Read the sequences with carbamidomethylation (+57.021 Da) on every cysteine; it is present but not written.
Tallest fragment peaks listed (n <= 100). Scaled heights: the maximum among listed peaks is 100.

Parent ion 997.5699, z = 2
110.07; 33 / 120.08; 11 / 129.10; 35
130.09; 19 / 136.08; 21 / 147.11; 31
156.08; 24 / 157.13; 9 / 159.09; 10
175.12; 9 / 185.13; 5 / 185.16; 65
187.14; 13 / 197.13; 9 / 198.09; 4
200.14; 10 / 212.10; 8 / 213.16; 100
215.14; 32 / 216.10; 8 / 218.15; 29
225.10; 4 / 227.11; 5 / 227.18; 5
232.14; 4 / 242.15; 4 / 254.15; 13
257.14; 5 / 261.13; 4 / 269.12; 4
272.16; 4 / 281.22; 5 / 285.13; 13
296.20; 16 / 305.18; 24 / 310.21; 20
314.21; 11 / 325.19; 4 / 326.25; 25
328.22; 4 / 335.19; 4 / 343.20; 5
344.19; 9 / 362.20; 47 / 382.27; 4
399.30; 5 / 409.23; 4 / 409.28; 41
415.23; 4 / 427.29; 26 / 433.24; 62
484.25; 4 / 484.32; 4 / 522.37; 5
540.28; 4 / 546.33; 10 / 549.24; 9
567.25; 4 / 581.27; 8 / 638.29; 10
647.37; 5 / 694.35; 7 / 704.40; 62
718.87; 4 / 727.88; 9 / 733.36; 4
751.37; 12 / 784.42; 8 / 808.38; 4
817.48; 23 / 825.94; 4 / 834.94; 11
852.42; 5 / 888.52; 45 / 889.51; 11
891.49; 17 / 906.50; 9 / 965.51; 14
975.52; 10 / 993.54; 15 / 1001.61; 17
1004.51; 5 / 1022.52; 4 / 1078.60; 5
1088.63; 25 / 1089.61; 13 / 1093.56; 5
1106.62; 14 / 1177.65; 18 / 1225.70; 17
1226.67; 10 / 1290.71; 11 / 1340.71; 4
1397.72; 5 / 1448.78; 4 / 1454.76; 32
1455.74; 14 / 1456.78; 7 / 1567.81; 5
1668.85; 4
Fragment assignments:
147.11 → y1
218.15 → y2
305.18 → y3
362.20 → y4
433.24 → y5
546.33 → y6
647.37 → y7
704.40 → y8
817.48 → y9
888.52 → y10
1001.61 → y11
1088.63 → y12
1225.70 → y13
1340.71 → y14
1397.72 → y15
1454.76 → y16
727.88 → y16++
784.42 → y17++
834.94 → y18++
891.49 → y19++
213.16 → b2
326.25 → b3
427.29 → b4
906.50 → b9
993.54 → b10
1106.62 → b11
1177.65 → b12
129.10 → y1-H2O
130.09 → y1-NH3
200.14 → y2-H2O
344.19 → y4-H2O
415.23 → y5-H2O
718.87 → y16-H2O++
825.94 → y18-H2O++
409.28 → b4-H2O
522.37 → b5-H2O
975.52 → b10-H2O
185.16 → a2
399.30 → a4
157.13 → internal IA-CO
185.13 → internal IA
187.14 → internal LT-CO
197.13 → internal LT-H2O
198.09 → internal AGS-H2O
215.14 → internal LT
216.10 → internal AGS
225.10 → internal HS
242.15 → internal AIG
254.15 → internal TLG-H2O
272.16 → internal TLG
296.20 → internal VLT-H2O
310.21 → internal LTL-H2O
314.21 → internal VLT
328.22 → internal LTL
343.20 → internal AIGT
110.07 → immonium H
Possible peptides: {"LVLTLGGDHSIAIGTIAGSAK": "very strong, 99%"}
Matched intensity: 77%; Bond coverage: 19 of 20; Species: Neurospora crassa

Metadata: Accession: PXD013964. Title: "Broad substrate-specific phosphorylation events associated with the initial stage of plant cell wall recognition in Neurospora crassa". The sample was taken from Neurospora crassa. Experimental condition: strain: FGSC 2489; genotype: wild type; medium: Vogel's salts, pre-grown on 2% sucrose; treatment: D-xylose; dose: 2 mM; time: 2 minute. Proteins were digested with trypsin. MS instrument: Q Exactive.